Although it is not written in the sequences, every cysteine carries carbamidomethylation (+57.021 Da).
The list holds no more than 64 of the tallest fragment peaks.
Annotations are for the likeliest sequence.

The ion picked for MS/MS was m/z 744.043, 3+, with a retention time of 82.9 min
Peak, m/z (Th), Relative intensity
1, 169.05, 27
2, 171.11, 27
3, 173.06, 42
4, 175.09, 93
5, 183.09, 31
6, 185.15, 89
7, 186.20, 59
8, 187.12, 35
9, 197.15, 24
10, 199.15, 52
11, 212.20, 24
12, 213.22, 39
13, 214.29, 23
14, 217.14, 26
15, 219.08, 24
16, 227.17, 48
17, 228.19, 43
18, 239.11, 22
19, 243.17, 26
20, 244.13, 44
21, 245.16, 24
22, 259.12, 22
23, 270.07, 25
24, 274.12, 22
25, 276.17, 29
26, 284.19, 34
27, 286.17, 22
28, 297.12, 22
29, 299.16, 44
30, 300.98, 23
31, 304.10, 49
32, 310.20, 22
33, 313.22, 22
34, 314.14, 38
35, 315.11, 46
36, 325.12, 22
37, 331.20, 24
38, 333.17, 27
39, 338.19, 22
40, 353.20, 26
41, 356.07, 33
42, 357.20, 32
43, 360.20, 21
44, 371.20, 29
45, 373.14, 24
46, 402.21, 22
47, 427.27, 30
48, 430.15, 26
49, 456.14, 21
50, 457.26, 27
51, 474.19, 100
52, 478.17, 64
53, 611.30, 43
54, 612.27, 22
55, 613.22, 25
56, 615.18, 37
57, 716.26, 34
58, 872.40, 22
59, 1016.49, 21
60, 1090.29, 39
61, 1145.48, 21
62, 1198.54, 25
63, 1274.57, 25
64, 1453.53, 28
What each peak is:
- 169.05: b2-NH3
- 175.09: y1
- 259.12: y2-NH3
- 276.17: y2
- 315.11: b3-H2O
- 333.17: b3
- 360.20: y3-NH3
- 430.15: b8++
- 457.26: y4-NH3
- 474.19: y4
- 611.30: y5
- 612.27: y5 iso1
- 1016.49: y8
- 1145.48: y9
- 1274.57: y10
Match: GKFVQIGEPEEIYEHPTTR - secure, 99%
Elemental formula: C100H152N26O32
Backbone bonds with an ion: 9 of 18
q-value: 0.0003
Species: Escherichia coli
Measured neutral mass: 2229.107 Da

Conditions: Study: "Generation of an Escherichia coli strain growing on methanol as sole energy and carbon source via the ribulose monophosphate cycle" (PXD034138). Biological source: Escherichia coli. Cell pellets were lysed in 8 M urea by sonication, then reduced (TCEP), alkylated (iodoacetamide) and digested with trypsin. Peptides were desalted on C18 and analysed by nanoLC (M-Class, C18) on an Orbitrap Fusion Lumos. Sample details: material: cells. Protein cleavage by trypsin. The spectra were recorded on Orbitrap Fusion Lumos. Fragment masses are of low resolution, good to about 0.5 m/z.